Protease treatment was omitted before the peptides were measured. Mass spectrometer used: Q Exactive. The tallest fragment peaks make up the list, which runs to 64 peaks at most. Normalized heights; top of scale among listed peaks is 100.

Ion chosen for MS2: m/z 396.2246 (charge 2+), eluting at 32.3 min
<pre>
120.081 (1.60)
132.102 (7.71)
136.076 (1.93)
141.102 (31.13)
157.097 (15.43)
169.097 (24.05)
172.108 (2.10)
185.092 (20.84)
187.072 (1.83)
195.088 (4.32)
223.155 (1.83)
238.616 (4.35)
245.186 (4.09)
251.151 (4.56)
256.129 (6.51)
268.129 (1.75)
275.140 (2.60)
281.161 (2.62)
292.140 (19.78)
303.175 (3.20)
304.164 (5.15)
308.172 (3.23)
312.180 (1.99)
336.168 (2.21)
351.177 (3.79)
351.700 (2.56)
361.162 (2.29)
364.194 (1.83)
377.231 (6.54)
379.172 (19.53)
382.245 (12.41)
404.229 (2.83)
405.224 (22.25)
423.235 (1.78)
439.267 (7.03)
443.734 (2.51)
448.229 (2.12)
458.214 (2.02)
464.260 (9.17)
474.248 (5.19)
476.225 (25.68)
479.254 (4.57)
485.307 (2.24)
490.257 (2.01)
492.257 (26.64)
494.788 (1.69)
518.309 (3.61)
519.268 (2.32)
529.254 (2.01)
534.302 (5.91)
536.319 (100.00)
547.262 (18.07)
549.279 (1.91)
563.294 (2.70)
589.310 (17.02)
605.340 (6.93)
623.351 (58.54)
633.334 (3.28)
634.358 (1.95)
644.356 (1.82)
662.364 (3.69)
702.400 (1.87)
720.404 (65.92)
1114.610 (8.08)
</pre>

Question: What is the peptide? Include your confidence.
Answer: APSPGHIL, high

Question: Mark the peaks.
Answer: [(536.319, "y5"), (720.404, "y7"), (623.351, "y6"), (141.102, "a2"), (476.225, "internal-PSPGH"), (169.097, "b2"), (405.224, "internal-PGHI"), (185.092, "internal-PS"), (292.140, "internal-PGH"), (379.172, "internal-SPGH"), (547.262, "b6"), (589.310, "internal-PSPGHI"), (157.097, "internal-PS-CO"), (382.245, "y3"), (132.102, "y1"), (439.267, "y4"), (605.340, "y6-H2O"), (256.129, "b3"), (251.151, "internal-HI"), (195.088, "internal-GH"), (245.186, "y2"), (308.172, "internal-GHI"), (303.175, "y6-H2O^2"), (351.700, "y7-H2O^2"), (519.268, "a6"), (529.254, "b6-H2O"), (312.180, "y6^2"), (223.155, "internal-HI-CO")]

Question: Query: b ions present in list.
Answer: b2, b3 and b6.

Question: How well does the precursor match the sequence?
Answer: The error is +1.1 ppm relative to the theoretical m/z of 396.2241.

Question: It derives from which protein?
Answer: Pecanex-like protein 4 (PCNX4, Q63HM2), residues 989 to 996.

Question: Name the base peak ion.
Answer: The signal at m/z 536.319 is annotated y5: the last 5 residues (PGHIL), charge 1+.